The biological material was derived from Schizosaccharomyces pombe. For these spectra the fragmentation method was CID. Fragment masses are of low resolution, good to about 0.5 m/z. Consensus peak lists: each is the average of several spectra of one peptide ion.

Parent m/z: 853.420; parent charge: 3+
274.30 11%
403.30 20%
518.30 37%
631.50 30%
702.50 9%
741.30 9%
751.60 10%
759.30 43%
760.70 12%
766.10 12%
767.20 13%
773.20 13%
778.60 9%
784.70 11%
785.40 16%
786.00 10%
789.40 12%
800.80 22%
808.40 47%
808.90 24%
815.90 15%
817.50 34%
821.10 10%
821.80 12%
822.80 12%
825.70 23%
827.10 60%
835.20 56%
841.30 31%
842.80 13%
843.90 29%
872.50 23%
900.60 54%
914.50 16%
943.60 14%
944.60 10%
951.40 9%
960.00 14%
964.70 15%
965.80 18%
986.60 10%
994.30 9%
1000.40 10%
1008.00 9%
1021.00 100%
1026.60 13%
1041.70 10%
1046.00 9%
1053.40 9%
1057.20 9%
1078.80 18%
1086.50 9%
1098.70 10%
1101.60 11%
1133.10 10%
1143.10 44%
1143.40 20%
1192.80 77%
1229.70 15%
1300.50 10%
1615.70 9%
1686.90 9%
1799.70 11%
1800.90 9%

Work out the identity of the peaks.
  274.30 y2
  403.30 y3
  518.30 y4
  631.50 y5
  759.30 y6
  872.50 y7
  943.60 y8
  1086.50 y20²⁺
  785.40 b8
  914.50 b9
  1229.70 b12
  773.20 b15²⁺
  1615.70 b16
  808.40 b16²⁺
  1686.90 b17
  843.90 b17²⁺
  900.60 b18²⁺
  964.70 b19²⁺
  1021.00 b20²⁺
  1078.80 b21²⁺
  1143.10 b22²⁺
  1192.80 b23²⁺
  835.20 b17-H2O²⁺
  944.60 y8 isotope

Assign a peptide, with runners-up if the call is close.
* LGTDPSTLESDIAEDAALQIDEVR, probability 0.99

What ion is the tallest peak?
m/z 1021.00: b20²⁺, the first 20 residues (LGTDPSTLESDIAEDAALQI), charge 2+.